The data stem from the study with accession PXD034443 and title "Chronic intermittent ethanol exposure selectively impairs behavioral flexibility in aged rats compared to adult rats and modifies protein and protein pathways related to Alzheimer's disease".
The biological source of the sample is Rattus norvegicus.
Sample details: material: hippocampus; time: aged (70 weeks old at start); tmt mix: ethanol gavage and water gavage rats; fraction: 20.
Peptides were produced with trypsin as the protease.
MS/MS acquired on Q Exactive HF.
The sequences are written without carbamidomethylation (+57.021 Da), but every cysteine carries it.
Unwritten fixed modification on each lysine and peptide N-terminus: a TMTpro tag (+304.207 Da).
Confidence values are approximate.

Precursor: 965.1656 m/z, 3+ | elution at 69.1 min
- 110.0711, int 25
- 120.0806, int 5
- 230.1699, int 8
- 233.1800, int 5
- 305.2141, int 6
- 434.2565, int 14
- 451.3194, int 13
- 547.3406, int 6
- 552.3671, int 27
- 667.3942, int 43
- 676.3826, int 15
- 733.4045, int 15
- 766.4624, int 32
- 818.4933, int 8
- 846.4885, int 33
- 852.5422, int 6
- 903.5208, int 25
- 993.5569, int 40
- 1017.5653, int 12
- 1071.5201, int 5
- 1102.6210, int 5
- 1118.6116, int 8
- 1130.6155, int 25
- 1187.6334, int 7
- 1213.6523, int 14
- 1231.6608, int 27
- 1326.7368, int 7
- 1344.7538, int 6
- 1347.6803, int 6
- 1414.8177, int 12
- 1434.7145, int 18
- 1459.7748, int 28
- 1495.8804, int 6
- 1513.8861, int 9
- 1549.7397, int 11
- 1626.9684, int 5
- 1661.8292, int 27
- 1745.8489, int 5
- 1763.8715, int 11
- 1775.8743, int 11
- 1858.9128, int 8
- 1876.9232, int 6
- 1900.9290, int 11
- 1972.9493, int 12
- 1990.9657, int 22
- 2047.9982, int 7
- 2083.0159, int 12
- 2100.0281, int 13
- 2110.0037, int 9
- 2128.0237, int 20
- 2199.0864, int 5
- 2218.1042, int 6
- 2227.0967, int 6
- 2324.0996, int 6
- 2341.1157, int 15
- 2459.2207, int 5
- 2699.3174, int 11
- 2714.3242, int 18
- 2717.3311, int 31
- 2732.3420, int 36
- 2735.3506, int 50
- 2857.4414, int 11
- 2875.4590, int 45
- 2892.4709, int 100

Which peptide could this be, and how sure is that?
ELEGLFHTIDSDNTNHVDTK, 0.99

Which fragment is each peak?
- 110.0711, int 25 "Imm-H"
- 120.0806, int 5 "Imm-F"
- 230.1699, int 8 "?"
- 233.1800, int 5 "?"
- 305.2141, int 6 "cleaved tag"
- 434.2565, int 14 "b1"
- 451.3194, int 13 "y1"
- 547.3406, int 6 "b2"
- 552.3671, int 27 "y2"
- 667.3942, int 43 "y3"
- 676.3826, int 15 "b3"
- 733.4045, int 15 "b4"
- 766.4624, int 32 "y4"
- 818.4933, int 8 "a5"
- 846.4885, int 33 "b5"
- 852.5422, int 6 "?"
- 903.5208, int 25 "y5"
- 993.5569, int 40 "b6"
- 1017.5653, int 12 "y6"
- 1071.5201, int 5 "?"
- 1102.6210, int 5 "a7"
- 1118.6116, int 8 "y7"
- 1130.6155, int 25 "b7"
- 1187.6334, int 7 "?"
- 1213.6523, int 14 "b8-H2O"
- 1231.6608, int 27 "b8"
- 1326.7368, int 7 "b9-H2O"
- 1344.7538, int 6 "b9"
- 1347.6803, int 6 "y9"
- 1414.8177, int 12 "?"
- 1434.7145, int 18 "y10"
- 1459.7748, int 28 "b10"
- 1495.8804, int 6 "?"
- 1513.8861, int 9 "?"
- 1549.7397, int 11 "y11"
- 1626.9684, int 5 "?"
- 1661.8292, int 27 "b12"
- 1745.8489, int 5 "y13-H2O"
- 1763.8715, int 11 "y13"
- 1775.8743, int 11 "b13"
- 1858.9128, int 8 "b14-H2O"
- 1876.9232, int 6 "b14"
- 1900.9290, int 11 "y14"
- 1972.9493, int 12 "b15-H2O"
- 1990.9657, int 22 "b15"
- 2047.9982, int 7 "y15"
- 2083.0159, int 12 "?"
- 2100.0281, int 13 "a16"
- 2110.0037, int 9 "b16-H2O"
- 2128.0237, int 20 "b16"
- 2199.0864, int 5 "a17"
- 2218.1042, int 6 "y17"
- 2227.0967, int 6 "b17"
- 2324.0996, int 6 "b18-H2O"
- 2341.1157, int 15 "?"
- 2459.2207, int 5 "?"
- 2699.3174, int 11 "?"
- 2714.3242, int 18 "?"
- 2717.3311, int 31 "?"
- 2732.3420, int 36 "?"
- 2735.3506, int 50 "?"
- 2857.4414, int 11 "?"
- 2875.4590, int 45 "?"
- 2892.4709, int 100 "?"

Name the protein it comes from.
N-terminal EF-hand calcium-binding protein 2 (Necab2, F1LQY6), residues 101 to 120.

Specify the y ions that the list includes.
y1, y2, y3, y4, y5, y6, y7, y9, y10, y11, y13, y14, y15 and y17.